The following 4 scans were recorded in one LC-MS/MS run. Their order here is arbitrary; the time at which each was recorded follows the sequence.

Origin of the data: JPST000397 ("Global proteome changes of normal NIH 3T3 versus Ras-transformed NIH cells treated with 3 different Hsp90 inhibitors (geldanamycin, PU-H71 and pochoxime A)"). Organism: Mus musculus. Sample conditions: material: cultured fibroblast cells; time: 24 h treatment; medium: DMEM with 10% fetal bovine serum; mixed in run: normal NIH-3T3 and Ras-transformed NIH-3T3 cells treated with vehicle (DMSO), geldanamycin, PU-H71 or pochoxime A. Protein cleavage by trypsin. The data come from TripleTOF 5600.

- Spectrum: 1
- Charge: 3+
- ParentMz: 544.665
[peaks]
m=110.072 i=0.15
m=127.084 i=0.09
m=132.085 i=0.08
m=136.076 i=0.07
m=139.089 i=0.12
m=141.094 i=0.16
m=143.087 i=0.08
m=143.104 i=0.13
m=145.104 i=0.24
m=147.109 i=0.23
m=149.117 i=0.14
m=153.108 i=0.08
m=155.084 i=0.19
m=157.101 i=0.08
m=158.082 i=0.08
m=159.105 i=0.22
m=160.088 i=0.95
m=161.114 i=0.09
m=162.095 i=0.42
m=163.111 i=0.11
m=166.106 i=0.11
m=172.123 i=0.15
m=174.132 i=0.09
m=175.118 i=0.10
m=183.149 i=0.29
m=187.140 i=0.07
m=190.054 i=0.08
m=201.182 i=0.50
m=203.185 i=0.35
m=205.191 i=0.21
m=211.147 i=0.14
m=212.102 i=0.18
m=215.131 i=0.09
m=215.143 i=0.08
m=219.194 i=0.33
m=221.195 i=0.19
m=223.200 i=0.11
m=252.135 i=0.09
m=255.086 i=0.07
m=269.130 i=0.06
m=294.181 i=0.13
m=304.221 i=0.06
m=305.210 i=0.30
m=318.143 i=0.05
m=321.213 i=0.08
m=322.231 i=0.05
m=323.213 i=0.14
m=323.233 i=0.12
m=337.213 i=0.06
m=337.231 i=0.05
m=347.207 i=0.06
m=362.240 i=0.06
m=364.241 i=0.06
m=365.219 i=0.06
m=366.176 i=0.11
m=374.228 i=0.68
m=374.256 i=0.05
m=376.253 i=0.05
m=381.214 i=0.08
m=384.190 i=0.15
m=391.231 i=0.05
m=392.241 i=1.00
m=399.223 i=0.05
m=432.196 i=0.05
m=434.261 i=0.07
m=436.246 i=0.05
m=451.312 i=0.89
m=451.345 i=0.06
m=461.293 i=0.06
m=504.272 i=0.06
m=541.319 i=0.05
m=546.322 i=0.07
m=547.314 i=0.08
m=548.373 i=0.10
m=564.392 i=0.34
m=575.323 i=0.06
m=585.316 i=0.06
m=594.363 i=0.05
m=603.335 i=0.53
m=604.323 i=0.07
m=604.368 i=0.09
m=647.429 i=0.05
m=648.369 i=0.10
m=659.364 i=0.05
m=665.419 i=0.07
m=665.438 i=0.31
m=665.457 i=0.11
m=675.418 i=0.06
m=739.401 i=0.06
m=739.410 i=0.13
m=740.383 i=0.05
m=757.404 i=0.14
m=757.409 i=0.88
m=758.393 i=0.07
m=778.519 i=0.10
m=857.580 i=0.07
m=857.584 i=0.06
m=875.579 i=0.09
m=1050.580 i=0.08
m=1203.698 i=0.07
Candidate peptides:
#1 (itraq8)-SPGGPGPLTLK(itraq8): 99%
Ions assigned: 212.102 [PGG internal], 305.210 [tag ion], 364.241 [a1], 366.176 [PGGPG internal], 392.241 [b1], 451.312 [y1], 461.293 [a2], 546.322 [b3], 564.392 [y2], 585.316 [b4-H2O], 603.335 [b4], 647.429 [y3-H2O], 665.457 [y3], 739.401 [b6-H2O], 757.409 [b6], 778.519 [y4], 857.580 [y5-H2O], 875.579 [y5], 1050.580 [b9-H2O]
RT: 26.6 min

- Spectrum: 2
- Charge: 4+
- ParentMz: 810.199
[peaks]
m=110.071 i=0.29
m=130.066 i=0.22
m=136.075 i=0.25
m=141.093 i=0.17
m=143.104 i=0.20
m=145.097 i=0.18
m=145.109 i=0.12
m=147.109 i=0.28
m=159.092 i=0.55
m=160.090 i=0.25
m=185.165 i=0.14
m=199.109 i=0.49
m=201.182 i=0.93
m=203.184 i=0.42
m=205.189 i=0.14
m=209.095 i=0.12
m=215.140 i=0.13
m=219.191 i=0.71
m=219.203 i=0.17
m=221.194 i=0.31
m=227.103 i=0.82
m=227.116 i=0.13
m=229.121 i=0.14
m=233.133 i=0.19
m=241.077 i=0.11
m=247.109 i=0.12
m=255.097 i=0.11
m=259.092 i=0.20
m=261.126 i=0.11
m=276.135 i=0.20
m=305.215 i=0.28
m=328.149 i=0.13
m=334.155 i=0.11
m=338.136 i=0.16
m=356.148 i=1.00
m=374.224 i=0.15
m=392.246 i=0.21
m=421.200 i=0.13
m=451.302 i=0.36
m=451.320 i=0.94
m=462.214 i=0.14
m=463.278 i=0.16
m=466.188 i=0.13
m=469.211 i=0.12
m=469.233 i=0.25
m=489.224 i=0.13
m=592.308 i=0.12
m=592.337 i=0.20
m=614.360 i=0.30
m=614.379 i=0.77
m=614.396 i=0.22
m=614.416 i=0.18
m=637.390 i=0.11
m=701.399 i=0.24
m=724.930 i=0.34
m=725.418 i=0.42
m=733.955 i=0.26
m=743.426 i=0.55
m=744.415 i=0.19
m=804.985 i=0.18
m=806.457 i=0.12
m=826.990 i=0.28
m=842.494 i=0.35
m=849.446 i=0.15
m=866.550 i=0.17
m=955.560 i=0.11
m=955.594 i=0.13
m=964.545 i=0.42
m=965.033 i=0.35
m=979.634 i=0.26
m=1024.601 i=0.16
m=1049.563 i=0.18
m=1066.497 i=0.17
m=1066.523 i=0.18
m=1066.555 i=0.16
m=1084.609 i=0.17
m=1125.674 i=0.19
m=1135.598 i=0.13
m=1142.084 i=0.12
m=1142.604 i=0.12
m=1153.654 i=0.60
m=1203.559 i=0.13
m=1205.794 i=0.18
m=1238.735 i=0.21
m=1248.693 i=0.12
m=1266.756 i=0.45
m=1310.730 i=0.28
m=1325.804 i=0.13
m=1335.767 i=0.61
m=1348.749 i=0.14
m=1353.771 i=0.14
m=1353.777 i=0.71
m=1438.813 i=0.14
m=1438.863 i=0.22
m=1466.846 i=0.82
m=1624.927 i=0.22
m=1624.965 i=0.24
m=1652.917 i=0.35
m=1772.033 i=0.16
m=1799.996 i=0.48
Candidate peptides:
#1 (itraq8)-SAEK(itraq8)EISLWFQPEELVEYK(itraq8): 99%
Ions assigned: 136.075 [imm(Y)], 159.092 [imm(W)], 392.246 [b1], 451.320 [y1], 462.214 [WFQ internal], 463.278 [b2], 614.379 [y2], 724.930 [b8-H2O++], 725.418 [y3-H2O], 743.426 [y3], 826.990 [b9++], 842.494 [y4], 955.560 [y5], 964.545 [b11++], 1084.609 [y6], 1125.674 [a5], 1153.654 [b5], 1266.756 [b6], 1310.730 [y8], 1335.767 [b7-H2O], 1353.777 [b7], 1438.863 [a8], 1466.846 [b8], 1652.917 [b9], 1799.996 [b10]
RT: 49.9 min

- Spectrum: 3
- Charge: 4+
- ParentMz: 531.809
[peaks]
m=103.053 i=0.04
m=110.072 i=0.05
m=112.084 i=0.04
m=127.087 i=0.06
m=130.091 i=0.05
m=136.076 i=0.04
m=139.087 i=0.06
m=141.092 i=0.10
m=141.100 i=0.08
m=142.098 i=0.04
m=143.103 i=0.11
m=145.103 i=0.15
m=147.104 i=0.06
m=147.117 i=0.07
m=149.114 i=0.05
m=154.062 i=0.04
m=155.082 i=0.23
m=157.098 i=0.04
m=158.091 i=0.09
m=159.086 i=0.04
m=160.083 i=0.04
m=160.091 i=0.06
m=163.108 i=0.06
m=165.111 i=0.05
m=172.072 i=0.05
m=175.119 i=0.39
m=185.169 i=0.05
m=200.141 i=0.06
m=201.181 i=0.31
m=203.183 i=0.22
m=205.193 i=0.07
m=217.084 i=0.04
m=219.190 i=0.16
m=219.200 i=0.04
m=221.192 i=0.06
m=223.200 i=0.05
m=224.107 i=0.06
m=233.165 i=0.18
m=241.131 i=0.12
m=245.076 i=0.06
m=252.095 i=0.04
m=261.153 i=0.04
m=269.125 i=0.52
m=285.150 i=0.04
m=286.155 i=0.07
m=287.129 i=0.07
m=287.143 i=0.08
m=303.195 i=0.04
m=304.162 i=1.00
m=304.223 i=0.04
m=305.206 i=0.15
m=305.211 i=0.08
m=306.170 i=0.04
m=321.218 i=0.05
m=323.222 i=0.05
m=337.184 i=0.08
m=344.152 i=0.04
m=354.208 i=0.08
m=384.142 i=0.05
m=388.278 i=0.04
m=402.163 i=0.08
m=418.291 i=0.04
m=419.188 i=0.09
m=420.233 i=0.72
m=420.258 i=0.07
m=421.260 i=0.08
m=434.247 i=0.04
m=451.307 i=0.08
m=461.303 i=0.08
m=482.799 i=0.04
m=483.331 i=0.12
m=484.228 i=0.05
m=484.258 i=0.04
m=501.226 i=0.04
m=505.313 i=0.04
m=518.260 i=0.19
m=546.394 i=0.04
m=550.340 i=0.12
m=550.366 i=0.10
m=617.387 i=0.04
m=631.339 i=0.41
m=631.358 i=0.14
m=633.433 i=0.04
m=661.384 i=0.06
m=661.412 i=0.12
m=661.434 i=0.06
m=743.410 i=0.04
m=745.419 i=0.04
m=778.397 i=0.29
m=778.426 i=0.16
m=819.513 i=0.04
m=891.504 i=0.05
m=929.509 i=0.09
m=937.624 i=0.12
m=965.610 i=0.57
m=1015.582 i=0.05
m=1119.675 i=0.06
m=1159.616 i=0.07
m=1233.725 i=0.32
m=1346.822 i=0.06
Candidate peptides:
#1 (itraq8)-DLK(itraq8)PGNIFLVDER: 99%
Ions assigned: 127.087 [PG-CO internal], 155.082 [PG internal], 158.091 [y1-NH3], 172.072 [GN internal], 175.119 [y1], 245.076 [DE internal], 269.125 [PGN internal], 286.155 [y2-H2O], 287.129 [y2-NH3], 304.162 [y2], 305.211 [tag ion], 402.163 [y3-NH3], 419.188 [y3], 420.233 [b1], 501.226 [y4-NH3], 518.260 [y4], 546.394 [LK(itraq8) internal], 631.339 [y5], 778.397 [y6], 891.504 [y7], 937.624 [a3], 965.610 [b3], 1159.616 [y10], 1233.725 [b6], 1346.822 [b7]
RT: 36.9 min

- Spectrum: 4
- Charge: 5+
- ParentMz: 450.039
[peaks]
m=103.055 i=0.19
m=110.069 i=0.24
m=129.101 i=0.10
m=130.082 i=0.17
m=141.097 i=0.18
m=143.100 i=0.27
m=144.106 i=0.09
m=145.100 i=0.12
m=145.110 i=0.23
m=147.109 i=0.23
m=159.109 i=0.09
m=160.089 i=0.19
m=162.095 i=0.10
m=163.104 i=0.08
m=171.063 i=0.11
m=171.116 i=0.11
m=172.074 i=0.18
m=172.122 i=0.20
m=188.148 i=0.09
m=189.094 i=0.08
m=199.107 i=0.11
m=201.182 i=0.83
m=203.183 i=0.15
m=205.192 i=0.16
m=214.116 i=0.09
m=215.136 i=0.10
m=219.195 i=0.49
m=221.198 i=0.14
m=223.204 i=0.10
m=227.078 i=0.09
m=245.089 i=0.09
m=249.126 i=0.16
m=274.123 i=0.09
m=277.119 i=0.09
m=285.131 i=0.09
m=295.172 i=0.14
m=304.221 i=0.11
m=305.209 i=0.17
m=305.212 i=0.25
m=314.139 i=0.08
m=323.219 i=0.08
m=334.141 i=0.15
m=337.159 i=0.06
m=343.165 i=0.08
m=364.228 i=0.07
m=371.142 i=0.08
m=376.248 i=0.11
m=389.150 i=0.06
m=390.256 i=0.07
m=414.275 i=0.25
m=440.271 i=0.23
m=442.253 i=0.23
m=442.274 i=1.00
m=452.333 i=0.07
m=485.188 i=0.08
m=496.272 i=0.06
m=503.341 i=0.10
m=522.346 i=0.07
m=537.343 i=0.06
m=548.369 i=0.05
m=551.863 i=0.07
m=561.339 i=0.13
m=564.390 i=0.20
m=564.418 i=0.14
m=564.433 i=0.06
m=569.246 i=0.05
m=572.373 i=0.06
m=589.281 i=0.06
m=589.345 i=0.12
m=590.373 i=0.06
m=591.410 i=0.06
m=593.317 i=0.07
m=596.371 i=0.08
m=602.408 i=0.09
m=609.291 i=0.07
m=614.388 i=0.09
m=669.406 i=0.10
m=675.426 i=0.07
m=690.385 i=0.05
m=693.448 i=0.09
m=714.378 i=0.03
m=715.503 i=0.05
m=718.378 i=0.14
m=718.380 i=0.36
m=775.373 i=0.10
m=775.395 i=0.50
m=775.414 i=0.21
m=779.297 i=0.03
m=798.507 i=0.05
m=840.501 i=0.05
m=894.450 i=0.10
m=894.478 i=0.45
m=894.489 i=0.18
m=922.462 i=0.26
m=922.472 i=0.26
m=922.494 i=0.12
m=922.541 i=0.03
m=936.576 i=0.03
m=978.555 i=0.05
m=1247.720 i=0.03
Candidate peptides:
#1 (itraq8)-HFEGFPTDGNFELK(itraq8): 98%
Ions assigned: 110.069 [imm(H)], 295.172 [b2++], 305.212 [tag ion], 334.141 [FEG internal], 414.275 [a1], 442.274 [b1], 561.339 [a2], 589.345 [b2], 609.291 [b8-H2O++], 675.426 [y3-H2O], 690.385 [a3], 693.448 [y3], 718.380 [b3], 775.395 [b4], 840.501 [y4], 894.450 [y13-NH3++], 894.478 [a5], 922.472 [b5]
RT: 37.3 min